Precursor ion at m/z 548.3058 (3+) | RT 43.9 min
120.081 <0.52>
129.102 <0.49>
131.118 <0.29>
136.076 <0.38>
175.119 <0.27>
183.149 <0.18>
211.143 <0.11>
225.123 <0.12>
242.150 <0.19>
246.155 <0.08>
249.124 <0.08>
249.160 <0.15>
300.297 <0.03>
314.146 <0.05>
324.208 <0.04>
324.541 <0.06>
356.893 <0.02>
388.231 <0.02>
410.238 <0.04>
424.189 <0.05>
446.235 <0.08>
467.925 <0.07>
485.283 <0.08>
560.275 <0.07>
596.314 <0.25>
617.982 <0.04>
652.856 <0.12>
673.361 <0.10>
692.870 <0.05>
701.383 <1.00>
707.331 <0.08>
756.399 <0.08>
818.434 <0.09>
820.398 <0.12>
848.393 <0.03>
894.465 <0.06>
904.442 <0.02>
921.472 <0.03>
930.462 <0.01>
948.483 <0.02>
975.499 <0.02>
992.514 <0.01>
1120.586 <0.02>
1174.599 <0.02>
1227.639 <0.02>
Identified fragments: 175.119 (y1); 1120.586 (y10); 596.314 (y11^2); 652.856 (y12^2); 701.383 (y13^2); 467.925 (y13^3); 242.150 (b2); 975.499 (y9-NH3); 1174.599 (y11-NH3); 692.870 (y13-NH3^2); 225.123 (b2-NH3); 183.149 (internal PL-CO); 211.143 (internal PL); 410.238 (internal QPLA); 136.076 (Imm-Y)
Best candidate: LQPLAQAAYVGEARR
Assignment confidence: 99%
Modifications: none; Calculated mass: 1641.8951 Da; Mass error: +0.3 ppm; Matched intensity: 50%; Cleavages seen: 5 of 14; Source protein: Programmed cell death 7 (Pdcd7, Q3U2X6); Observed mass: 1641.896 Da; Order not shown by the fragments: L1-Q2, Q6-R14

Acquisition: organism=Mus musculus. The sample: material: nuclear extract; extract: GFP-trap immunoprecipitate. Digestion of the proteins employed trypsin. Mass spectrometer: Q Exactive HF-X. Fragmentation method: HCD.